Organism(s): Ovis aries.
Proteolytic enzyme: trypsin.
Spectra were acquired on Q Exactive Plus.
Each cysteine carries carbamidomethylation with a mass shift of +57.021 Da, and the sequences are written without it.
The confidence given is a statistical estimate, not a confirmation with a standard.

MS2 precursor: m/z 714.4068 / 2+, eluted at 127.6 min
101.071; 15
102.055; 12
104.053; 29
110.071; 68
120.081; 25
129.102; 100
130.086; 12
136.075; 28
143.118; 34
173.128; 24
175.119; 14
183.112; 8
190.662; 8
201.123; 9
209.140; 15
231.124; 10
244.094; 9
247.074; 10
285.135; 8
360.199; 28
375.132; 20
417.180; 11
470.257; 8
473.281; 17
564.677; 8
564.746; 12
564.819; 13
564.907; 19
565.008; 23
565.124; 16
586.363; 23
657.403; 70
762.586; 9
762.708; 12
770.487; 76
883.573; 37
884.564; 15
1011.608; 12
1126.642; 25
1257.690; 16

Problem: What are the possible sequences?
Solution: GIMDQLIALLGQR, probability 99%

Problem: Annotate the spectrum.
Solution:
mz,ion
175.119,y1
360.199,y3
473.281,y4
586.363,y5
657.403,y6
770.487,y7
883.573,y8
1126.642,y10
1257.690,y11
417.180,b4
143.118,a2
244.094,internal DQ
247.074,internal MD
375.132,internal MDQ
470.257,internal DQLI
101.071,immonium Q
104.053,immonium M